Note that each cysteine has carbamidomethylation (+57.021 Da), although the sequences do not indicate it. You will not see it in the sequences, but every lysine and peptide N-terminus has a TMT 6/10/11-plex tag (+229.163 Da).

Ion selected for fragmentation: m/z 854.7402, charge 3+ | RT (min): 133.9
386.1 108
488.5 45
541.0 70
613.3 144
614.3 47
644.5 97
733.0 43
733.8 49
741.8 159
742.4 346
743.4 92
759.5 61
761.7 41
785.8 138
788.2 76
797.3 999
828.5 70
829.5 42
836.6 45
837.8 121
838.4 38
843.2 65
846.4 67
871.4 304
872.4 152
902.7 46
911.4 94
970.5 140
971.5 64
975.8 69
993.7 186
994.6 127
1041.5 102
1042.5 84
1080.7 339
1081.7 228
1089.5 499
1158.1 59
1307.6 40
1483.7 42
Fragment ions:
b13²⁺: 797.3
y6: 742.4
b8: 1080.7
y7: 871.4
b8 13C: 1081.7
b7: 993.7
y13²⁺: 741.8
y7 13C: 872.4
y5: 613.3
y8: 970.5
y14²⁺: 785.8
b7 13C: 994.6
b14-H2O²⁺: 837.8
y3: 386.1
y9: 1041.5
b4: 644.5
b15²⁺: 911.4
y6 13C: 743.4
y9 13C: 1042.5
b6-H2O: 828.5
b8²⁺: 541.0
y8 13C: 971.5
b5: 759.5
y5 13C: 614.3
y13-H2O²⁺: 733.0
b6-H2O 13C: 829.5
b12²⁺: 761.7
Leading candidate: TTLVDSFSPESQAVEENIHDD (prob. 99%)
Chemical formula: C106[13C]4H169N26[15N]O43
Bond coverage: 10 of 20
Protein: T-cell receptor-associated transmembrane adapter 1 (TRAT1, Q6PIZ9)
Organism: Homo sapiens
Precursor neutral mass: 2561.199 Da

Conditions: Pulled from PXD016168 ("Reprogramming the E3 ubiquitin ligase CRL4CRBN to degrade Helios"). The sample was sourced from Homo sapiens. Experimental condition: run type: fraction series; strain: Jurkat; material: cells; health: T-cell acute lymphoblastic leukemia cell line; time: 4 hours; tmt channels: vehicle (DMSO) x3, ALV1 1 µM, ALV2 1 µM; fraction: 12. enzyme=trypsin. Instrument used: Orbitrap Fusion Lumos. Fragmentation used: CID. Fragment masses are of low resolution, good to about 0.5 m/z.